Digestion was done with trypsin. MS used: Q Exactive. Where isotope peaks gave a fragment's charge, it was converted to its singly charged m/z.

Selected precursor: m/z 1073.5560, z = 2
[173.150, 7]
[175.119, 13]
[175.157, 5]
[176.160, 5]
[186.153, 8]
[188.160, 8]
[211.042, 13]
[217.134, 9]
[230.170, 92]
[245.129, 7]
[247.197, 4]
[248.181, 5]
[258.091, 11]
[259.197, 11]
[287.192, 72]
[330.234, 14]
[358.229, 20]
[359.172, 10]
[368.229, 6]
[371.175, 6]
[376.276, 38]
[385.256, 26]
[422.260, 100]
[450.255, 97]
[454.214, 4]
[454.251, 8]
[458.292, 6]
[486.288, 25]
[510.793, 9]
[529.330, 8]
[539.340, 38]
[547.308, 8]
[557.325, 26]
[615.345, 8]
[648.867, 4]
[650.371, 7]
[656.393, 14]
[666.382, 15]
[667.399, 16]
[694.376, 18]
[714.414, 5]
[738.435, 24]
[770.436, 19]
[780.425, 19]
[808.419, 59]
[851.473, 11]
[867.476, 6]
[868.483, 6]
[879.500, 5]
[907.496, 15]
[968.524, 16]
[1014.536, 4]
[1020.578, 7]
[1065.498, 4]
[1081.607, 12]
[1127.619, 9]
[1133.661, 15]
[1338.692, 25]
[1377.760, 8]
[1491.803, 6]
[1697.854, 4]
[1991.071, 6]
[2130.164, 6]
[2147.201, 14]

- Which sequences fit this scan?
  1) [+229.1629]-GYPFNPC[+57.0215]LTEAQYK[+229.1629]	0.99

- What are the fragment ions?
  422.260 a2, 450.255 b2, 230.170 intact tag, 287.192 b1, 808.419 b5, 539.340 y2, 376.276 y1, 1338.692 y9, 738.435 y4, 780.425 a5, 694.376 b4, 667.399 y3, 968.524 y6, 666.382 a4, 1081.607 y7, 259.197 a1, 258.091 internal-PC[+57.0215], 359.172 internal-PFN, 217.134 internal-PF-CO, 547.308 b3, 245.129 internal-PF, 650.371 y3-NH3, 868.483 y5 13C, 371.175 internal-PC[+57.0215]L, 867.476 y5, 1065.498 b7

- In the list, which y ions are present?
  y1, y2, y3, y4, y5, y6, y7 and y9.

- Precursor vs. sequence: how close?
  Error +0.2 ppm vs. calculated m/z 1073.5558.

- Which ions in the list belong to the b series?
  b1, b2, b3, b4, b5 and b7.